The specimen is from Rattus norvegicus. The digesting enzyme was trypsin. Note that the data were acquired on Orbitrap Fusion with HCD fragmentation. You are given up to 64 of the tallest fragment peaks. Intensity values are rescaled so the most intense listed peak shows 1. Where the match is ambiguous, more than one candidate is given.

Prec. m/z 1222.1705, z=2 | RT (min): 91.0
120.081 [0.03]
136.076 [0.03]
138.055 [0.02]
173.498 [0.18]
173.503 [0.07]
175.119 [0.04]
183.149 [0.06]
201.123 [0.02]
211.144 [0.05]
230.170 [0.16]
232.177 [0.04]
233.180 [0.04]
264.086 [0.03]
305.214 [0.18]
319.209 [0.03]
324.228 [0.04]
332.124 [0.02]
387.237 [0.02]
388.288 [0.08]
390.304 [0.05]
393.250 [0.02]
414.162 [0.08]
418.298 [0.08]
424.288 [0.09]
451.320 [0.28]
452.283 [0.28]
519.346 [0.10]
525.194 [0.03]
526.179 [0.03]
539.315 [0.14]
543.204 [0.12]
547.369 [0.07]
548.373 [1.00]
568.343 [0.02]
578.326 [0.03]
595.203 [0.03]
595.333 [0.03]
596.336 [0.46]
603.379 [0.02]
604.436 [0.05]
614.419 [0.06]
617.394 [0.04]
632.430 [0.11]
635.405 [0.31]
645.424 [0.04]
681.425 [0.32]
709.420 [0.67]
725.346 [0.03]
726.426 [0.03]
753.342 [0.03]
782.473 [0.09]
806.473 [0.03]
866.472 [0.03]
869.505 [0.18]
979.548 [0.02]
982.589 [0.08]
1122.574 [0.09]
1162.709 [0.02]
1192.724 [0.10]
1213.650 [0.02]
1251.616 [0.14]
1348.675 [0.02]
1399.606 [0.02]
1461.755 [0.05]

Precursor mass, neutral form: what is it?
2442.326 Da, found by subtracting 1.00728 from the m/z and multiplying the difference by 2.

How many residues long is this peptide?
Length: 17 residues.

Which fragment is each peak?
548.373 y2+, 709.420 b4+, 596.336 b3+, 681.425 a4+, 635.405 y3+, 451.320 y1+, 452.283 b1+, 869.505 y5+, 305.214 intact tag, 1251.616 b9+, 539.315 b2+, 543.204 internal-PSNDE, 1192.724 y8+, 424.288 a1+, 782.473 y4+, 1122.574 b8+, 982.589 y6+, 414.162 internal-PSND, 183.149 internal-LP-CO, 1461.755 b11+, 211.144 internal-LP, 324.228 internal-PIL, 617.394 y3-H2O+, 120.081 immonium F, 578.326 b3-H2O+, 806.473 b5+, 1348.675 b10+, 1213.650 prec-NH3++, 201.123 internal-LS, 568.343 a3+

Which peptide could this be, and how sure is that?
(tmtpro)-FSGLPSNDEPILSFSPK(tmtpro) (0.99)